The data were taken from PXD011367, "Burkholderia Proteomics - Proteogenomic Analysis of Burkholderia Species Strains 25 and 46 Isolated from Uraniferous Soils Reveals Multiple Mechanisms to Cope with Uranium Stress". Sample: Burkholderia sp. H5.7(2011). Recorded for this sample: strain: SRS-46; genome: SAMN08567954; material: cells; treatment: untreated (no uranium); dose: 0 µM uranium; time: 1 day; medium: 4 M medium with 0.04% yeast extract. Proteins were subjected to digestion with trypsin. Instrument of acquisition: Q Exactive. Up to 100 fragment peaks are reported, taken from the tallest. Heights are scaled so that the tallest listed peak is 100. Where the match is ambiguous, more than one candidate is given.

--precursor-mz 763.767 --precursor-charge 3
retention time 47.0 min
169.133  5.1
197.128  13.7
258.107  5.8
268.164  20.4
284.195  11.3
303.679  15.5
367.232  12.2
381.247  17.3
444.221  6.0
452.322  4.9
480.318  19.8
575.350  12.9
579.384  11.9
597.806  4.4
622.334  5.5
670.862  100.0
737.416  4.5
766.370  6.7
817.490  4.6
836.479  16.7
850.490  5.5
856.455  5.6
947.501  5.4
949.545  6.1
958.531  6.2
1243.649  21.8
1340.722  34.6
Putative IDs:
1. VPVALVGAELPPAEEGGKPFAIK (90%)
Modified residues: none; Molecular formula: C107H173N25O30; Monoisotopic mass: 2288.2780 Da; Share of listed intensity explained: 83%; Backbone bonds with an ion: 9 of 22; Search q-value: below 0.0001; Order not shown by the fragments: V1-P2, V3-A4, G7-E9, P12-E15, G16-K18, P19-K23
Marked peaks:
575.35,y5
817.49,y8
1243.65,y12
622.33,y12++
1340.72,y13
670.86,y13++
197.13,b2
367.23,b4
480.32,b5
579.38,b6
836.48,b9
169.13,a2
452.32,a5
258.11,int. GAE
268.16,int. PVA
284.20,int. VAL
381.25,int. PVAL